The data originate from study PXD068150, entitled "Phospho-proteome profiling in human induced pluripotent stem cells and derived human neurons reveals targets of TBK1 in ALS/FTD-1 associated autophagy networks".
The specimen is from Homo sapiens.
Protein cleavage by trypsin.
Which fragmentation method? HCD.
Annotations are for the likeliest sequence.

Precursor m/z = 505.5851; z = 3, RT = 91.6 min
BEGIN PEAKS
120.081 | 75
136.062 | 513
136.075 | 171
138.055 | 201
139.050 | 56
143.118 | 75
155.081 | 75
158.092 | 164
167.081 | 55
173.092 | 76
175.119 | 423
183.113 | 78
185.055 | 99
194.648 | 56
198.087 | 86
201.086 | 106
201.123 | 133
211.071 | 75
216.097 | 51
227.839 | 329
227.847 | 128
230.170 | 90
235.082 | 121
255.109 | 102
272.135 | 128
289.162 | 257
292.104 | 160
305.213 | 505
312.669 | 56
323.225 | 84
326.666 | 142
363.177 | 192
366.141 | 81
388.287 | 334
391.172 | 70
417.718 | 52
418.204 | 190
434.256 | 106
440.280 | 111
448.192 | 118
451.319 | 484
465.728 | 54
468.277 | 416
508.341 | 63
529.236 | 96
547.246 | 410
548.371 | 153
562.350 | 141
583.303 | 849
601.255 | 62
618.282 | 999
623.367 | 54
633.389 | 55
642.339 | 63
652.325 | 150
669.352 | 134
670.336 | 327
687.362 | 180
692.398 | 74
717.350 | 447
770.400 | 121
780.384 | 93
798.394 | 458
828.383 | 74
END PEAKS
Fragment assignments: 136.08 immonium Y, 158.09 y1-NH3, 173.09 int. AE-CO, 175.12 y1, 198.09 int. SQ-H2O, 201.09 int. AE, 216.10 int. SQ, 272.14 y2-NH3, 289.16 y2, 305.21 intact tag, 418.20 y3, 440.28 a1, 468.28 b1, 529.24 y4-H2O, 547.25 y4, 583.30 b2, 601.26 y5-NH3, 618.28 y5, 642.34 a3, 652.33 b3-H2O, 670.34 b3, 717.35 y6, 770.40 a4, 780.38 b4-H2O, 798.39 b4, 828.38 y7-NH3
Match: [TMTpro]-YDSQVAEENR
Confidence in the match: almost certain
Elemental formula: C57[13C]7H100N16[15N]2O24
Precursor error: +0.1 ppm
Bonds covered: 9 of 9
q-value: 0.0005
From protein: mRNA-capping enzyme (RNGTT, O60942)
Position in protein: 35-44
Species: Homo sapiens
Residues the ladder does not order: none